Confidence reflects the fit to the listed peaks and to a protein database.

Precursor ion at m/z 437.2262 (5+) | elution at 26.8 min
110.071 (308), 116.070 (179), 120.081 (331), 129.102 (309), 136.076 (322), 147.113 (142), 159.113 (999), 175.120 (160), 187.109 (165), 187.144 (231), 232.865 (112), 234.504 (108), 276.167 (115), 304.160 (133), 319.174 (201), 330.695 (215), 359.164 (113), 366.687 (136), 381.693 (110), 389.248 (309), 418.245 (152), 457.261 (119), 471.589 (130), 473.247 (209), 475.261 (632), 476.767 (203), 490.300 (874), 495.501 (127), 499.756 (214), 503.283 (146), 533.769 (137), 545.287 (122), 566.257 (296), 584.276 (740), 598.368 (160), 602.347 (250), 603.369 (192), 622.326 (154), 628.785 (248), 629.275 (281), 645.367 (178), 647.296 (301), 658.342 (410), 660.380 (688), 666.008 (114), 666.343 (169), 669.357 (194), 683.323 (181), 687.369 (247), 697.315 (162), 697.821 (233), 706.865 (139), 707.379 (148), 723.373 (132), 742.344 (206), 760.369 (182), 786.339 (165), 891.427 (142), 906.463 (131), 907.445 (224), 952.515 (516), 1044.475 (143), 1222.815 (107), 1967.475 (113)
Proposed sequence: SVDSRPQPPEHPDHLTITR
ID confidence: 99%
Formula: C93H148N30O31
Matched intensity: 31%
Cleavages seen: 9 of 18
Source protein: Centrosomal protein 170 (Cep170, A0A0G2K315)
Organism: Rattus norvegicus
Peak assignments:
ion	m/z
a2	159.113
y4	490.300
y8	952.515
y11²⁺	658.342
y3	389.248
immonium H	110.071
y8²⁺	476.767
y17³⁺ isotope	666.343
b2	187.109
y1	175.120
y12²⁺	706.865
y12³⁺	471.589
y9²⁺	545.287
y2	276.167
y17³⁺	666.008

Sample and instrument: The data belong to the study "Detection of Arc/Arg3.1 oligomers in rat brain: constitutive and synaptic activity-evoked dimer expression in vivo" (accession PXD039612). The sample material stems from Rattus norvegicus. Protein cleavage by trypsin. Precursors were fragmented using HCD; instrument: Orbitrap Exploris 480.